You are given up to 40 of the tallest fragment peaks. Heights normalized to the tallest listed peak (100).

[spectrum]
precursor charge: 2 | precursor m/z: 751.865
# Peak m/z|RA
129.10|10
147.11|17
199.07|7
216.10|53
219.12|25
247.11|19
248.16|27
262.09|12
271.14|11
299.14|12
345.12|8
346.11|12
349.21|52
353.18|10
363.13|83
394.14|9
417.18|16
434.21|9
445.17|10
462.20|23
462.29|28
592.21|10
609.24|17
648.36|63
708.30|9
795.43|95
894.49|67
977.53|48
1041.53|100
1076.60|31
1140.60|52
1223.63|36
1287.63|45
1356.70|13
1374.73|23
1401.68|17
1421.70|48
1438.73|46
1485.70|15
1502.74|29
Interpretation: TNM[+15.9949]VM[+15.9949]VFGEITTK, 99%
PTMs: oxidation on M3 and oxidation on M5; Intensity explained: 82%; Cleavages seen: 11 of 12; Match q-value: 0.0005; Observed mass: 1501.715 Da; Residues whose order the peaks leave open: G8-E9
Ion assignments:
y9+: 1041.53
y7+: 795.43
b3+: 363.13
y8+: 894.49
y6+: 648.36
b2+: 216.10
y3+: 349.21
y10+: 1140.60
y9-CH4SO+: 977.53
y11+: 1287.63
y11-CH4SO+: 1223.63
y10-CH4SO+: 1076.60
y4+: 462.29
y2+: 248.16
M[+15.9949]V-CO internal: 219.12
b4+: 462.20
M[+15.9949]V internal: 247.11
y12+: 1401.68
y1+: 147.11
b5+: 609.24
b3-CH4SO+: 299.14
b3-NH3+: 346.11
NM[+15.9949] internal: 262.09
b5-NH3+: 592.21
b4-NH3+: 445.17
y1-H2O+: 129.10
a4+: 434.21
b6+: 708.30
b3-H2O+: 345.12
b2-NH3+: 199.07

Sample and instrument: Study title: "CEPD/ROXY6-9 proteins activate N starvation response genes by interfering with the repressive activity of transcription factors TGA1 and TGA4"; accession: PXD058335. The specimen is from Arabidopsis thaliana. Sample details: strain: Col-0; material: root; treatment: biotin 150 µM, 1 h; extract: streptavidin pull-down of biotinylated proteins. The proteins underwent trypsin digestion. Instrument: Q Exactive HF. Fragment m/z values are singly charged equivalents where a charge could be assigned, and as recorded otherwise.